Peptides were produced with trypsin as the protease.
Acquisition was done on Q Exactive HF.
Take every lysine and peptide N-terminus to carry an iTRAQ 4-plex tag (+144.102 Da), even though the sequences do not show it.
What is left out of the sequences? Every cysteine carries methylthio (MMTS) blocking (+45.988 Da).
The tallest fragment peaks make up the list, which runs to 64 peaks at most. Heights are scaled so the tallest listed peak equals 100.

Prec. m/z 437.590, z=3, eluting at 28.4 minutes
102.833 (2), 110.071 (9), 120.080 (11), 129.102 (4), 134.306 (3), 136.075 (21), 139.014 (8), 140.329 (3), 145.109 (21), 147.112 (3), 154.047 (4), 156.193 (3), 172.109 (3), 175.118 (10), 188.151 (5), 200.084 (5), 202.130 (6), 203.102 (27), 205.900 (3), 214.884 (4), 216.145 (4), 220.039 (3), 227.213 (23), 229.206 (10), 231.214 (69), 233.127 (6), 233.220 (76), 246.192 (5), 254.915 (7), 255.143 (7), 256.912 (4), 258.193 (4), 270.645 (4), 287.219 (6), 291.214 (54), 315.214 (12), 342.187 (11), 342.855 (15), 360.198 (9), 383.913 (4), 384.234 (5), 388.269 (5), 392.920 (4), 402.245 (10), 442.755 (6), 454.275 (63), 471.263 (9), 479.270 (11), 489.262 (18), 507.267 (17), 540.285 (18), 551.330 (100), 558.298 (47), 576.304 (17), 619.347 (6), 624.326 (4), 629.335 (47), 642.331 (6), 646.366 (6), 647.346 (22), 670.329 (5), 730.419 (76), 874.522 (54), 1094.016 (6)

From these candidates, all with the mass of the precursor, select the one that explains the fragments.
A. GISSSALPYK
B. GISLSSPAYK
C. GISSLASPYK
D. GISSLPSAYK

Option A.

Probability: 99%
Matched peaks: imm(Y) at 136.075, intact tag at 145.109, b1 at 202.130, a2 at 287.219, y1 at 291.214, b2 at 315.214, b3-H2O at 384.234, b3 at 402.245, y2 at 454.275, b4-H2O at 471.263, y3 at 551.330, b5-H2O at 558.298, b5 at 576.304, a6 at 619.347, b6-H2O at 629.335, b6 at 647.346